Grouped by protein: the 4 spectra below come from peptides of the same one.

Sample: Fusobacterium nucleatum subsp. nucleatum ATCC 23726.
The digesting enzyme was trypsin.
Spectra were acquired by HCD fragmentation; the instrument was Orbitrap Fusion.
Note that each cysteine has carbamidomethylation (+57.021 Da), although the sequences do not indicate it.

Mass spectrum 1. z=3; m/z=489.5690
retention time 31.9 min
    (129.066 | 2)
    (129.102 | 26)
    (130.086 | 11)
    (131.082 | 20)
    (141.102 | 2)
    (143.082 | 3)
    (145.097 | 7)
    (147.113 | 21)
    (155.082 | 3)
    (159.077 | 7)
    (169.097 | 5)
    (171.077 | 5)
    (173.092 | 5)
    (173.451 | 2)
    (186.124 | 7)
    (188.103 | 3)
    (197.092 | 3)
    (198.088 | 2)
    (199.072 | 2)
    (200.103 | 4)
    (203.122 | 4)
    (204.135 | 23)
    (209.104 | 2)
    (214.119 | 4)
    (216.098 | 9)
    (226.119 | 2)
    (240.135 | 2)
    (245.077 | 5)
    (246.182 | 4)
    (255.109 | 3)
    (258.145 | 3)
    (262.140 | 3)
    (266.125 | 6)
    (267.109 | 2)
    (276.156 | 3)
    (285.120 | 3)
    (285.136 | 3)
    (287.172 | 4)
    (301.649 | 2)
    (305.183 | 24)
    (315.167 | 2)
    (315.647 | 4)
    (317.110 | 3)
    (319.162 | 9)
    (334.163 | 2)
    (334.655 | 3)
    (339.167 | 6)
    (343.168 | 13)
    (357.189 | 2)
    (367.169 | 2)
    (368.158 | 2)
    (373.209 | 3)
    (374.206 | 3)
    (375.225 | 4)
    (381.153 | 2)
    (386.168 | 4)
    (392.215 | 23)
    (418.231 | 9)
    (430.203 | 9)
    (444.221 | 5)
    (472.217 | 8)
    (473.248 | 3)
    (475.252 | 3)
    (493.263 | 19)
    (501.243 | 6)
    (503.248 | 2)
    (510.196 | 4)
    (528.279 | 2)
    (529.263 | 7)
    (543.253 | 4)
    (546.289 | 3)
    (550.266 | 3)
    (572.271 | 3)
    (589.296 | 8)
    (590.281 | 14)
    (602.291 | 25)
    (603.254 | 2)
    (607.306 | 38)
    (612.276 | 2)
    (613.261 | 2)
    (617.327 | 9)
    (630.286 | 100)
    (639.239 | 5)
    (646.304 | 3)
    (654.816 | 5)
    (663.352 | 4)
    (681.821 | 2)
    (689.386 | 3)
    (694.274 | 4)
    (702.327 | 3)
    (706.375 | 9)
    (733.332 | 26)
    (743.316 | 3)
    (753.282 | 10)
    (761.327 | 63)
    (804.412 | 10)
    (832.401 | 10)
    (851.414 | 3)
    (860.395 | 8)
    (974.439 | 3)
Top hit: SADRAEMVNTSTGK [near certain]
Matched peaks: y1 at 147.113, y2 at 204.135, y3 at 305.183, y4 at 392.215, y5 at 493.263, y6 at 607.306, y7 at 706.375, y12++ at 654.816, b2 at 159.077, b4 at 430.203, b5 at 501.243, b6 at 630.286, b6++ at 315.647, b7 at 761.327, b8 at 860.395, b9 at 974.439, y1-H2O at 129.102, y1-NH3 at 130.086, y2-H2O at 186.124, y3-H2O at 287.172, y4-H2O at 374.206, y5-H2O at 475.252, y6-H2O at 589.296, y6-NH3 at 590.281, y12-NH3++ at 646.304, y13-NH3++ at 681.821, b6-H2O at 612.276, b6-NH3 at 613.261, b7-H2O at 743.316, a2 at 131.082, a5 at 473.248, a6 at 602.291, a7 at 733.332, a8 at 832.401, internal-NT-CO at 188.103, internal-NT-H2O at 198.088, internal-VN at 214.119, internal-NT at 216.098, internal-VNT at 315.167, internal-RAE at 357.189, internal-DRAE at 472.217

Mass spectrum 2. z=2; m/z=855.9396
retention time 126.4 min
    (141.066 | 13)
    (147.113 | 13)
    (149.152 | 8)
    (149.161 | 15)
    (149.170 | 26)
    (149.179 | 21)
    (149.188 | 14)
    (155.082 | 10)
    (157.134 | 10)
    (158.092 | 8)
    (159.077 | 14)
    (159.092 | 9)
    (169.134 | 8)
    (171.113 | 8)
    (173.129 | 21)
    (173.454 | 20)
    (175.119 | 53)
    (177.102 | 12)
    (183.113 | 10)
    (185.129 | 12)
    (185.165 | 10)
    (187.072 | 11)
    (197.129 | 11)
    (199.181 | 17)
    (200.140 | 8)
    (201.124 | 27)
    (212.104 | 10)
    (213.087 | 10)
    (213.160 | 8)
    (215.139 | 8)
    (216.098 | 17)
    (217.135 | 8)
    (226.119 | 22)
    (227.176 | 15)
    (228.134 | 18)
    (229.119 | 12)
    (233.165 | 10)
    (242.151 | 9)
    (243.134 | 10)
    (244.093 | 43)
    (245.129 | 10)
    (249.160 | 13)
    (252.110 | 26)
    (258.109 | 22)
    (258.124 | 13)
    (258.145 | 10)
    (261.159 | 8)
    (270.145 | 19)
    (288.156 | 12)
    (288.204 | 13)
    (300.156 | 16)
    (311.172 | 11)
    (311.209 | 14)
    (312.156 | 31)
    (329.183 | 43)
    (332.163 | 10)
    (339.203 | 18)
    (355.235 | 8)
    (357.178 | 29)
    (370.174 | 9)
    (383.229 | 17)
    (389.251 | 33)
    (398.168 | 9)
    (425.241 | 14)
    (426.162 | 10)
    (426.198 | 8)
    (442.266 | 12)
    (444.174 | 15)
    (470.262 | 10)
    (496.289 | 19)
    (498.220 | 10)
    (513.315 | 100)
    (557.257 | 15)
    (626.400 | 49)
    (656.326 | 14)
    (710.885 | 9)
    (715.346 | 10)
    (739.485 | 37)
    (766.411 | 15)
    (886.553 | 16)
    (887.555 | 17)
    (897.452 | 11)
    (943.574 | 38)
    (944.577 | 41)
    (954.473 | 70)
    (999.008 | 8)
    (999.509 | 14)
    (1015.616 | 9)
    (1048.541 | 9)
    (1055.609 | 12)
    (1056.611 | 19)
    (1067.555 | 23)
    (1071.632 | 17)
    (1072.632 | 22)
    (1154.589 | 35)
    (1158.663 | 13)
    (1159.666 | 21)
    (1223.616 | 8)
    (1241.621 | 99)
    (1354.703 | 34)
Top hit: GDALISSLGMYVDTLR [near certain]
Matched peaks: y1 at 175.119, y2 at 288.204, y3 at 389.251, y6 at 766.411, y7 at 897.452, y8 at 954.473, y9 at 1067.555, y10 at 1154.589, y11 at 1241.621, y12 at 1354.703, b3 at 244.093, b4 at 357.178, b5 at 470.262, y1-NH3 at 158.092, y11-H2O at 1223.616, a3 at 216.098, a4 at 329.183, a5 at 442.266, internal-SLG at 258.145, internal-ISS-H2O at 270.145, internal-ISS at 288.156, internal-DAL at 300.156

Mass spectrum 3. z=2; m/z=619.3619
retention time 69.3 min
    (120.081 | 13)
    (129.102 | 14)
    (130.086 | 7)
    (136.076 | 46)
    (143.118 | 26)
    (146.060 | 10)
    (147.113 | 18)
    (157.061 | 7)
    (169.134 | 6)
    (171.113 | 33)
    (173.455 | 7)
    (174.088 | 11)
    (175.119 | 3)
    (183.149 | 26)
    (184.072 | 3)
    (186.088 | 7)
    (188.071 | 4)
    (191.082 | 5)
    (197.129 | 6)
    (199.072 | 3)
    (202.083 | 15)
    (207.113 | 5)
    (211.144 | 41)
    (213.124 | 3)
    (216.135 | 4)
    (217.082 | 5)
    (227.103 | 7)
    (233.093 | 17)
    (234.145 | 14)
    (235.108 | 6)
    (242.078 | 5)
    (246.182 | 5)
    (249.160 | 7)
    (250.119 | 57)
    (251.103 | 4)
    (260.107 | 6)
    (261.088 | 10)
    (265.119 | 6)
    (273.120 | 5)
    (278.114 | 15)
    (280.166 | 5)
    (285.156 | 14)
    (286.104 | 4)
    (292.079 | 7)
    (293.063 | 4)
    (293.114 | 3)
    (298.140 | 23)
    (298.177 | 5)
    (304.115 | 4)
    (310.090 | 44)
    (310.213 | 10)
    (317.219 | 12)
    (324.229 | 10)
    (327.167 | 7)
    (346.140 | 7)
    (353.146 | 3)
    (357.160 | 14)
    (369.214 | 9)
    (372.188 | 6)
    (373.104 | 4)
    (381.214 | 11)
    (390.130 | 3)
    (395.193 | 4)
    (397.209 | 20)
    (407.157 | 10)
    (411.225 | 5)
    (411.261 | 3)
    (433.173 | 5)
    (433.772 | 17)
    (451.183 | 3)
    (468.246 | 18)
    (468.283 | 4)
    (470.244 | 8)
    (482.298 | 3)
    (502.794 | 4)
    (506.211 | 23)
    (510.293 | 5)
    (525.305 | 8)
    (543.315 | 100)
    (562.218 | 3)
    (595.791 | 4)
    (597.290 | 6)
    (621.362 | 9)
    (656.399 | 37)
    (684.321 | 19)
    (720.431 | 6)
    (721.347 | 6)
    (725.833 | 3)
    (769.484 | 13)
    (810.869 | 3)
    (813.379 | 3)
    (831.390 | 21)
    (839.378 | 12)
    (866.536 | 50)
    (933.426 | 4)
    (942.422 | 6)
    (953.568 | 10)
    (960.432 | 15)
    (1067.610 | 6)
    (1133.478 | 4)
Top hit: VANSPILPEAVK [near certain]
Matched peaks: y1 at 147.113, y2 at 246.182, y3 at 317.219, y5 at 543.315, y6 at 656.399, y7 at 769.484, y8 at 866.536, y8++ at 433.772, y9 at 953.568, y10 at 1067.610, b2 at 171.113, b3 at 285.156, b4 at 372.188, y1-H2O at 129.102, y1-NH3 at 130.086, y5-H2O at 525.305, y9-H2O++ at 468.283, a2 at 143.118, internal-ANS at 273.120, internal-SPI-H2O at 280.166, internal-PEA at 298.140, internal-SPI at 298.177, internal-PIL at 324.229, internal-PEAV at 397.209, internal-LPEA at 411.225, internal-SPIL at 411.261, internal-PILPEA at 621.362

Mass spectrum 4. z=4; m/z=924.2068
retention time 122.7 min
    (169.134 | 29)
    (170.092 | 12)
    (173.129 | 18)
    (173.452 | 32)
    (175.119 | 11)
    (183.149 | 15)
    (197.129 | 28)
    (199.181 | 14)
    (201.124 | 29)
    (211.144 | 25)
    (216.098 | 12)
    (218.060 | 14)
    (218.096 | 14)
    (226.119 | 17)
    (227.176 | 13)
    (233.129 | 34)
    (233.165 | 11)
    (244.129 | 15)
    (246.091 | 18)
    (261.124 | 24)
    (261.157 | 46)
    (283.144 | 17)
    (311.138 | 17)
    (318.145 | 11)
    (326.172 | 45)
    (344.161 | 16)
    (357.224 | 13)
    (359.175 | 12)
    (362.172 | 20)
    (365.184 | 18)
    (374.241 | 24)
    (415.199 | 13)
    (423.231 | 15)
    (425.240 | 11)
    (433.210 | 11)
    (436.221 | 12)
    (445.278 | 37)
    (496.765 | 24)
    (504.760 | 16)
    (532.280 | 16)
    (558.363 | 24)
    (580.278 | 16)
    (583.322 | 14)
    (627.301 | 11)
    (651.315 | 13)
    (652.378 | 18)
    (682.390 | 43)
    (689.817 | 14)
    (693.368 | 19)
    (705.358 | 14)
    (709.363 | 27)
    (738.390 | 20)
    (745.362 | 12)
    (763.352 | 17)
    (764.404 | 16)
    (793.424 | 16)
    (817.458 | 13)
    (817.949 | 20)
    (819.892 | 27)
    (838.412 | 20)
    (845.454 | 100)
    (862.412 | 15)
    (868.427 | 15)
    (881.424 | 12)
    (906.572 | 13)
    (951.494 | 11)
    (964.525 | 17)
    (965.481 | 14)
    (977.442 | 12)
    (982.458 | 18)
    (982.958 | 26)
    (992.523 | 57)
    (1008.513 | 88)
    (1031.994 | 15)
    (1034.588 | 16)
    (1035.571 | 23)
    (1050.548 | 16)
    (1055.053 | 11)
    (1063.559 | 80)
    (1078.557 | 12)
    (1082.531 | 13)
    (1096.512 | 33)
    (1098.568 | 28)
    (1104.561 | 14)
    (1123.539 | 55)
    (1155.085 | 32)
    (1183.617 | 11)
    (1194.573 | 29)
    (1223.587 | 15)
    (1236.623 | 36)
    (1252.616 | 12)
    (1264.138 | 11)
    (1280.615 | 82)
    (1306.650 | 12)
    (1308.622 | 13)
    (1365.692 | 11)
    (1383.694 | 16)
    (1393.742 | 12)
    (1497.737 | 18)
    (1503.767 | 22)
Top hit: IPYTAFAGKEPMPVEVSDTYNFLDGLEQRYDK [very likely]
Matched peaks: y5 at 709.363, y6 at 838.412, y7 at 951.494, y8 at 1008.513, y8++ at 504.760, y9 at 1123.539, y10 at 1236.623, y11 at 1383.694, y12 at 1497.737, y14++ at 881.424, y16++ at 982.458, y17++ at 1031.994, y18++ at 1096.512, y20++ at 1194.573, y22++ at 1308.622, b2 at 211.144, b6 at 693.368, b7 at 764.404, b10 at 1078.557, b12 at 1306.650, y2-H2O at 244.129, y11-H2O at 1365.692, a2 at 183.149, internal-PVE at 326.172, internal-PYT-H2O at 344.161, internal-PYT at 362.172, internal-PVEV at 425.240, internal-PYTA at 433.210, internal-PYTAF at 580.278, internal-PVEVSD at 627.301, internal-PYTAFA at 651.315, y16++ iso1 at 982.958

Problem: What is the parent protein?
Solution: Fusobacterium outer membrane protein family (HMPREF0397_1154, D5RD69).